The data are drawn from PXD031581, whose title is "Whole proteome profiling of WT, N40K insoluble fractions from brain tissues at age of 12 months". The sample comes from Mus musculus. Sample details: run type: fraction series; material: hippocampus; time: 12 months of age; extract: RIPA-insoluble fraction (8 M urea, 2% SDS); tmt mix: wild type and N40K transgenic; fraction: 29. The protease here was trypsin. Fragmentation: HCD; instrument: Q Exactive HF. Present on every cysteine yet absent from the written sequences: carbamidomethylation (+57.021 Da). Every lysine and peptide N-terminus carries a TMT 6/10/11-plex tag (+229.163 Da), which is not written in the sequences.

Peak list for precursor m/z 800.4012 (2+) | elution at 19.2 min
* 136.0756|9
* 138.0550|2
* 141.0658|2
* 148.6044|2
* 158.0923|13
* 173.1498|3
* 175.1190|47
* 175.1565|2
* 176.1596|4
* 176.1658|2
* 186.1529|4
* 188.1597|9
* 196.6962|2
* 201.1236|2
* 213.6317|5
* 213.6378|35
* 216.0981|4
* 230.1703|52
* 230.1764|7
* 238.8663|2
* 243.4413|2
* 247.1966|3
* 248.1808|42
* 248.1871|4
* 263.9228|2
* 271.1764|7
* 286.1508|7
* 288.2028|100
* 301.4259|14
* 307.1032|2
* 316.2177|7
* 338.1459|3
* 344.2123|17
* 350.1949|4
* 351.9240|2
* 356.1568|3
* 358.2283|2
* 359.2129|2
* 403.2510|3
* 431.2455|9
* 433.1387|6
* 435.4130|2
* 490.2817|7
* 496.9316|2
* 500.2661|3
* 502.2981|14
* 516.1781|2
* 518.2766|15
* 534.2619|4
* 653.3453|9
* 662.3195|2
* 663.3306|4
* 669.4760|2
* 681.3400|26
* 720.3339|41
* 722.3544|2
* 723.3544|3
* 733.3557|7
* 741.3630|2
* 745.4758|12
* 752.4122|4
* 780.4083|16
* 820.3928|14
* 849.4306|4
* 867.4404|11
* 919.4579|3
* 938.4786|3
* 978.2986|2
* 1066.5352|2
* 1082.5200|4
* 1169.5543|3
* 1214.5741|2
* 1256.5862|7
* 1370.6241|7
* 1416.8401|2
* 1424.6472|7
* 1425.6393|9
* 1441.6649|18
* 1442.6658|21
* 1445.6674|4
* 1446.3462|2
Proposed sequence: NSSYVSAQGSSQR (secure, 99%)
Chemical formula: C62[13C]4H107N20[15N]O25
Calculated mass: 1598.7852 Da
Mass error: +1.7 ppm
Intensity explained: 41%
Backbone bonds with an ion: 9 of 12
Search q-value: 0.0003
Precursor neutral mass: 1598.788 Da
Order not shown by the fragments: G9-Q12
Ions assigned: 136.0756 = immonium Y; 158.0923 = y1-NH3; 175.1190 = y1; 230.1703 = whole tag; 286.1508 = y2-NH3; 316.2177 = a1; 344.2123 = b1; 403.2510 = a2; 431.2455 = b2; 490.2817 = a3; 500.2661 = b3-H2O; 518.2766 = b3; 534.2619 = y5; 653.3453 = a4; 662.3195 = y6; 663.3306 = b4-H2O; 681.3400 = b4; 733.3557 = y7; 752.4122 = a5; 780.4083 = b5; 820.3928 = y8; 849.4306 = b6-H2O; 867.4404 = b6; 919.4579 = y9; 938.4786 = b7; 1066.5352 = b8; 1082.5200 = y10; 1169.5543 = y11; 1256.5862 = y12